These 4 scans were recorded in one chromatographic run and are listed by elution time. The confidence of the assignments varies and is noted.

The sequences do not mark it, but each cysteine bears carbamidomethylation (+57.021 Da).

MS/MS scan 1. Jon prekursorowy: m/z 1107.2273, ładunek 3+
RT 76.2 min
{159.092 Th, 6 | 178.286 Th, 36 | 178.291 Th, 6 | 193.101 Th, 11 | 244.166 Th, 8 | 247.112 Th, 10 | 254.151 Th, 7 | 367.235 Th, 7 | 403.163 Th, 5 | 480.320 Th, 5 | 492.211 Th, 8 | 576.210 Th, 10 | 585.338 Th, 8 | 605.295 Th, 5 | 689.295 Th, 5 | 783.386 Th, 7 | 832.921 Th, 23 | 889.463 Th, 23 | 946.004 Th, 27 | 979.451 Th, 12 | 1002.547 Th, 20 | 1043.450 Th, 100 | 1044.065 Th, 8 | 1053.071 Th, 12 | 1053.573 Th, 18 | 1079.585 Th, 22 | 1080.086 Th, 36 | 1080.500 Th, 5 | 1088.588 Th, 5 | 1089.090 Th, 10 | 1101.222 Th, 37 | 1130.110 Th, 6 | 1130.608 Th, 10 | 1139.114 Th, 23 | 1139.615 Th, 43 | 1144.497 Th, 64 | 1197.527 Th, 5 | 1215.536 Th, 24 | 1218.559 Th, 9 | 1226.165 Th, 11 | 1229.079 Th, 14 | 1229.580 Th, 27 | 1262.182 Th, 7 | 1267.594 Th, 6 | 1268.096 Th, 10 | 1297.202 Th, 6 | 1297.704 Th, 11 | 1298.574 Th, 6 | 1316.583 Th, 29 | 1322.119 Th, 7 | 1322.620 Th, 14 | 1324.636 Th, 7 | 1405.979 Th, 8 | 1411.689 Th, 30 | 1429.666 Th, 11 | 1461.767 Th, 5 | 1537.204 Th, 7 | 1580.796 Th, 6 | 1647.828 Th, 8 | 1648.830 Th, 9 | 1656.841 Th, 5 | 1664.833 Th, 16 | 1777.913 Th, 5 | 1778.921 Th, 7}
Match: EYQAIEQLAEHVPGVLLLTATPEQLGM[Oxidation]ESH - 0.85
Elemental formula: C146H231N37O49S
Calculated monoisotopic mass: 3318.6442 Da
Error: +4.8 ppm
Bond coverage: 13 of 29
Precursor neutral mass: 3318.660 Da
Marked peaks:
{159.092 Th, 6 ? | 178.286 Th, 36 ? | 178.291 Th, 6 ? | 193.101 Th, 11 ? | 244.166 Th, 8 ? | 247.112 Th, 10 ? | 254.151 Th, 7 internal-VPG | 367.235 Th, 7 internal-PGVL | 403.163 Th, 5 b(3)-H2O | 480.320 Th, 5 internal-PGVLL | 492.211 Th, 8 b(4) | 576.210 Th, 10 y(5) | 585.338 Th, 8 ? | 605.295 Th, 5 b(5) | 689.295 Th, 5 y(6) | 783.386 Th, 7 b(14)++ | 832.921 Th, 23 b(15)++ | 889.463 Th, 23 b(16)++ | 946.004 Th, 27 b(17)++ | 979.451 Th, 12 y(9)-CH4SO | 1002.547 Th, 20 b(18)++ | 1043.450 Th, 100 y(9) | 1044.065 Th, 8 b(19)-H2O++ | 1053.071 Th, 12 b(19)++ | 1053.573 Th, 18 b(19)++ isotope | 1079.585 Th, 22 b(20)-H2O++ | 1080.086 Th, 36 b(20)-NH3++ | 1080.500 Th, 5 y(10)-CH4SO | 1088.588 Th, 5 b(20)++ | 1089.090 Th, 10 b(20)++ isotope | 1101.222 Th, 37 prec-H2O+++ | 1130.110 Th, 6 b(21)-H2O++ | 1130.608 Th, 10 b(21)-NH3++ | 1139.114 Th, 23 b(21)++ | 1139.615 Th, 43 b(21)++ isotope | 1144.497 Th, 64 y(10) | 1197.527 Th, 5 y(11)-H2O | 1215.536 Th, 24 y(11) | 1218.559 Th, 9 ? | 1226.165 Th, 11 ? | 1229.079 Th, 14 ? | 1229.580 Th, 27 ? | 1262.182 Th, 7 ? | 1267.594 Th, 6 ? | 1268.096 Th, 10 ? | 1297.202 Th, 6 ? | 1297.704 Th, 11 ? | 1298.574 Th, 6 y(12)-H2O | 1316.583 Th, 29 y(12) | 1322.119 Th, 7 ? | 1322.620 Th, 14 ? | 1324.636 Th, 7 ? | 1405.979 Th, 8 ? | 1411.689 Th, 30 b(12) | 1429.666 Th, 11 y(13) | 1461.767 Th, 5 ? | 1537.204 Th, 7 ? | 1580.796 Th, 6 ? | 1647.828 Th, 8 ? | 1648.830 Th, 9 ? | 1656.841 Th, 5 ? | 1664.833 Th, 16 b(15) | 1777.913 Th, 5 b(16) | 1778.921 Th, 7 b(16) isotope}

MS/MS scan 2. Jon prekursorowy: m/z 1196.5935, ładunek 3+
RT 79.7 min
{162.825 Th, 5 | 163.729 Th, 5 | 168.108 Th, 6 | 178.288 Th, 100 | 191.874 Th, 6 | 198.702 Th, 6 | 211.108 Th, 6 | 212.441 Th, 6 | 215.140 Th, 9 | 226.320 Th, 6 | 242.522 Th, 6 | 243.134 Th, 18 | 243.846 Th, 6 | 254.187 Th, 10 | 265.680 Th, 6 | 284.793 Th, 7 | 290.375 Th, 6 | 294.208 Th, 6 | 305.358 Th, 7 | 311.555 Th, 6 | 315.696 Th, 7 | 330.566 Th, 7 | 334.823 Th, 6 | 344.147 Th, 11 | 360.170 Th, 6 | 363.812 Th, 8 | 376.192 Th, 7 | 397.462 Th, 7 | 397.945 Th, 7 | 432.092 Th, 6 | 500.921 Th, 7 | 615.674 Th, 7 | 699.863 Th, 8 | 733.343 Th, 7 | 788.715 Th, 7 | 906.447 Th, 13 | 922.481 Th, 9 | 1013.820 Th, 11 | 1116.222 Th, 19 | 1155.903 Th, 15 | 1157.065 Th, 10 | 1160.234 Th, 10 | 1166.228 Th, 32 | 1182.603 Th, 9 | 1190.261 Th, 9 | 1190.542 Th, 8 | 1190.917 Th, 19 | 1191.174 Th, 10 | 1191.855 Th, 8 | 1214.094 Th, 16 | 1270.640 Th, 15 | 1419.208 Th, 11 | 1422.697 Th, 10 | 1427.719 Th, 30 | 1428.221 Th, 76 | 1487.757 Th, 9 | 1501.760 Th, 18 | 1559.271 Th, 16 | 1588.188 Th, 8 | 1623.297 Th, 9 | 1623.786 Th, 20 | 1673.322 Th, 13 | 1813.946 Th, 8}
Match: IEVEDFPAFILVDDKGN[Deamidated]DFFQQIQLTQCTR - 0.60; else IEVEDFPAFILVDDKGNDFFQ[Deamidated]QIQLTQCTR - 0.10; else IEVEDFPAFILVDDKGNDFFQQ[Deamidated]IQLTQCTR - 0.05
Precursor neutral mass: 3586.759 Da
Marked peaks, assuming the first:
{162.825 Th, 5 ? | 163.729 Th, 5 ? | 168.108 Th, 6 ? | 178.288 Th, 100 ? | 191.874 Th, 6 ? | 198.702 Th, 6 ? | 211.108 Th, 6 ? | 212.441 Th, 6 ? | 215.140 Th, 9 a(2) | 226.320 Th, 6 ? | 242.522 Th, 6 ? | 243.134 Th, 18 b(2) | 243.846 Th, 6 ? | 254.187 Th, 10 ? | 265.680 Th, 6 ? | 284.793 Th, 7 ? | 290.375 Th, 6 ? | 294.208 Th, 6 ? | 305.358 Th, 7 ? | 311.555 Th, 6 ? | 315.696 Th, 7 ? | 330.566 Th, 7 ? | 334.823 Th, 6 ? | 344.147 Th, 11 internal-VED | 360.170 Th, 6 ? | 363.812 Th, 8 ? | 376.192 Th, 7 ? | 397.462 Th, 7 ? | 397.945 Th, 7 ? | 432.092 Th, 6 ? | 500.921 Th, 7 ? | 615.674 Th, 7 ? | 699.863 Th, 8 ? | 733.343 Th, 7 b(6) | 788.715 Th, 7 ? | 906.447 Th, 13 y(7) | 922.481 Th, 9 ? | 1013.820 Th, 11 ? | 1116.222 Th, 19 ? | 1155.903 Th, 15 ? | 1157.065 Th, 10 b(20)++ | 1160.234 Th, 10 ? | 1166.228 Th, 32 ? | 1182.603 Th, 9 ? | 1190.261 Th, 9 ? | 1190.542 Th, 8 ? | 1190.917 Th, 19 prec-NH3+++ | 1191.174 Th, 10 ? | 1191.855 Th, 8 ? | 1214.094 Th, 16 y(20)++ | 1270.640 Th, 15 y(21)++ | 1419.208 Th, 11 y(24)-H2O++ | 1422.697 Th, 10 y(11) | 1427.719 Th, 30 ? | 1428.221 Th, 76 y(24)++ | 1487.757 Th, 9 ? | 1501.760 Th, 18 y(25)++ | 1559.271 Th, 16 y(26)++ | 1588.188 Th, 8 ? | 1623.297 Th, 9 ? | 1623.786 Th, 20 y(27)++ | 1673.322 Th, 13 y(28)++ | 1813.946 Th, 8 ?}

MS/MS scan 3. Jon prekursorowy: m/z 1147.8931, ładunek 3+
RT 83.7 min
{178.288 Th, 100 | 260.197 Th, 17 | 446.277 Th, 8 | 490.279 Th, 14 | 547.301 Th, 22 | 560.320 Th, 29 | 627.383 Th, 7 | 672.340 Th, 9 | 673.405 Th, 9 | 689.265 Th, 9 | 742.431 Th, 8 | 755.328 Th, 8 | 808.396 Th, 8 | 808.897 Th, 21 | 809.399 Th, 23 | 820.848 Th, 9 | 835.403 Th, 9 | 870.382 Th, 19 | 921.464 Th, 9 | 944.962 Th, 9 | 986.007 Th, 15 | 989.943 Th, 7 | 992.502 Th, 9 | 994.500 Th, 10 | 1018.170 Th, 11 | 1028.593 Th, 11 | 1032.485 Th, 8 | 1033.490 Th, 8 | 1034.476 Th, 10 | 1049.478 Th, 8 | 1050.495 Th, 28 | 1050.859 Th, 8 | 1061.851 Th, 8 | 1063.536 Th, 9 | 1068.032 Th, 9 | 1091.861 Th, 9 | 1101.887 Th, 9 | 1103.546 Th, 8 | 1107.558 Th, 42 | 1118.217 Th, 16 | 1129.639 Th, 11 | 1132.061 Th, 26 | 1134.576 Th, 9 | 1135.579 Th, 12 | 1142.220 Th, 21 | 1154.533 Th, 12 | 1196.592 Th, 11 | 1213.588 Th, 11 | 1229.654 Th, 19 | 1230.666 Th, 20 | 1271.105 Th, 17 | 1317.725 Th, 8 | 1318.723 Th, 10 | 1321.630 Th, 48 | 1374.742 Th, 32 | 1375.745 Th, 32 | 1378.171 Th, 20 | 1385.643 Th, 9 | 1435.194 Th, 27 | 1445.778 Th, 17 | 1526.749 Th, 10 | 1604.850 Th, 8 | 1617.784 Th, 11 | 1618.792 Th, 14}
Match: VAGIMAEYSQPDDMMVVSAAGSTTNQLINWLK picked at isotope +1 - 0.90
Elemental formula: C149H238N38O49S3
Calculated monoisotopic mass: 3439.6462 Da
Bond coverage: 12 of 31
Precursor neutral mass: 3440.657 Da (M+1 peak)
Marked peaks:
{178.288 Th, 100 ? | 260.197 Th, 17 y(2) | 446.277 Th, 8 y(3) | 490.279 Th, 14 ? | 547.301 Th, 22 ? | 560.320 Th, 29 y(4) | 627.383 Th, 7 ? | 672.340 Th, 9 b(7) | 673.405 Th, 9 y(5) | 689.265 Th, 9 internal-PDDMMV | 742.431 Th, 8 ? | 755.328 Th, 8 ? | 808.396 Th, 8 ? | 808.897 Th, 21 ? | 809.399 Th, 23 ? | 820.848 Th, 9 ? | 835.403 Th, 9 b(8) | 870.382 Th, 19 ? | 921.464 Th, 9 ? | 944.962 Th, 9 ? | 986.007 Th, 15 ? | 989.943 Th, 7 ? | 992.502 Th, 9 ? | 994.500 Th, 10 ? | 1018.170 Th, 11 ? | 1028.593 Th, 11 y(8) | 1032.485 Th, 8 b(10)-H2O | 1033.490 Th, 8 b(10)-H2O isotope | 1034.476 Th, 10 ? | 1049.478 Th, 8 ? | 1050.495 Th, 28 b(10) | 1050.859 Th, 8 ? | 1061.851 Th, 8 ? | 1063.536 Th, 9 ? | 1068.032 Th, 9 ? | 1091.861 Th, 9 ? | 1101.887 Th, 9 ? | 1103.546 Th, 8 ? | 1107.558 Th, 42 ? | 1118.217 Th, 16 ? | 1129.639 Th, 11 y(9) | 1132.061 Th, 26 ? | 1134.576 Th, 9 ? | 1135.579 Th, 12 ? | 1142.220 Th, 21 ? | 1154.533 Th, 12 ? | 1196.592 Th, 11 ? | 1213.588 Th, 11 ? | 1229.654 Th, 19 ? | 1230.666 Th, 20 ? | 1271.105 Th, 17 ? | 1317.725 Th, 8 y(11) | 1318.723 Th, 10 y(11) isotope | 1321.630 Th, 48 ? | 1374.742 Th, 32 y(12) | 1375.745 Th, 32 y(12) isotope | 1378.171 Th, 20 ? | 1385.643 Th, 9 ? | 1435.194 Th, 27 ? | 1445.778 Th, 17 y(13) | 1526.749 Th, 10 ? | 1604.850 Th, 8 ? | 1617.784 Th, 11 ? | 1618.792 Th, 14 ?}

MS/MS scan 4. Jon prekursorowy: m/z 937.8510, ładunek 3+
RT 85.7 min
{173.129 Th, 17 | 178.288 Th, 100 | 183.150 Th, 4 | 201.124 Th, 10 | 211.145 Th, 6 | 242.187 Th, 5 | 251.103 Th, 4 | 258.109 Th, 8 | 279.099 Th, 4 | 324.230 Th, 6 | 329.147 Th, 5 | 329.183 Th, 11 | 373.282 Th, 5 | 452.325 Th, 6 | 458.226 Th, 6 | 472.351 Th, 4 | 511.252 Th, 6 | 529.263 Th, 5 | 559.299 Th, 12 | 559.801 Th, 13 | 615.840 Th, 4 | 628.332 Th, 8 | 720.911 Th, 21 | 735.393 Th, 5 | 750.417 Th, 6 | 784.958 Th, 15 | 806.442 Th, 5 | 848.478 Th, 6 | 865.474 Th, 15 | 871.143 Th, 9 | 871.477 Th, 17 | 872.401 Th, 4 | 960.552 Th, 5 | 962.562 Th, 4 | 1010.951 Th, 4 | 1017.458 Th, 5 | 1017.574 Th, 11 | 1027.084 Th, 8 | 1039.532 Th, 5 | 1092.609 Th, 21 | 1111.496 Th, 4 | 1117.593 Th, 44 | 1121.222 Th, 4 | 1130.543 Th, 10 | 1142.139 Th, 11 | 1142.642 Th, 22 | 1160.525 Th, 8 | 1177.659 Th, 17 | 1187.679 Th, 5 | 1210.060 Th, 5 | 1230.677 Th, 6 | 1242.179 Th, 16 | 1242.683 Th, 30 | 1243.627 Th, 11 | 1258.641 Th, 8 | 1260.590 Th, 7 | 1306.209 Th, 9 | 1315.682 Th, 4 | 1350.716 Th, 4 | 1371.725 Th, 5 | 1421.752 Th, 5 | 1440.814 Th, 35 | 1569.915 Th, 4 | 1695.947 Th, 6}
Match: SLQEAVMEEIIKPILPAE[Methyl]WLTSATK - 0.85
Elemental formula: C128H211N29O39S
Calculated monoisotopic mass: 2810.5140 Da
Error: +6.1 ppm
Bond coverage: 14 of 24
Precursor neutral mass: 2810.531 Da
Marked peaks:
{173.129 Th, 17 a(2) | 178.288 Th, 100 ? | 183.150 Th, 4 internal-PI-CO | 201.124 Th, 10 b(2) | 211.145 Th, 6 internal-PI | 242.187 Th, 5 internal-IK | 251.103 Th, 4 ? | 258.109 Th, 8 internal-QE | 279.099 Th, 4 ? | 324.230 Th, 6 internal-PIL | 329.147 Th, 5 internal-QEA | 329.183 Th, 11 b(3) | 373.282 Th, 5 ? | 452.325 Th, 6 internal-IIKP | 458.226 Th, 6 b(4) | 472.351 Th, 4 ? | 511.252 Th, 6 b(5)-H2O | 529.263 Th, 5 b(5) | 559.299 Th, 12 y(10)++ | 559.801 Th, 13 y(10)++ isotope | 615.840 Th, 4 y(11)++ | 628.332 Th, 8 b(6) | 720.911 Th, 21 y(13)++ | 735.393 Th, 5 ? | 750.417 Th, 6 ? | 784.958 Th, 15 y(14)++ | 806.442 Th, 5 y(7) | 848.478 Th, 6 ? | 865.474 Th, 15 ? | 871.143 Th, 9 y(23)+++ | 871.477 Th, 17 y(23)+++ isotope | 872.401 Th, 4 ? | 960.552 Th, 5 ? | 962.562 Th, 4 y(17)++ | 1010.951 Th, 4 ? | 1017.458 Th, 5 b(9) | 1017.574 Th, 11 ? | 1027.084 Th, 8 y(18)++ | 1039.532 Th, 5 ? | 1092.609 Th, 21 y(19)++ | 1111.496 Th, 4 ? | 1117.593 Th, 44 y(10) | 1121.222 Th, 4 ? | 1130.543 Th, 10 b(10) | 1142.139 Th, 11 y(20)++ | 1142.642 Th, 22 y(20)++ isotope | 1160.525 Th, 8 ? | 1177.659 Th, 17 y(21)++ | 1187.679 Th, 5 ? | 1210.060 Th, 5 ? | 1230.677 Th, 6 y(11) | 1242.179 Th, 16 y(22)++ | 1242.683 Th, 30 y(22)++ isotope | 1243.627 Th, 11 b(11) | 1258.641 Th, 8 ? | 1260.590 Th, 7 ? | 1306.209 Th, 9 y(23)++ | 1315.682 Th, 4 ? | 1350.716 Th, 4 ? | 1371.725 Th, 5 b(12) | 1421.752 Th, 5 ? | 1440.814 Th, 35 y(13) | 1569.915 Th, 4 ? | 1695.947 Th, 6 ?}

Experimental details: The sample comes from Escherichia coli. Sample conditions: fraction: peptide SEC fraction 6. The proteins underwent trypsin digestion. Acquisition: HCD on Orbitrap Fusion Lumos.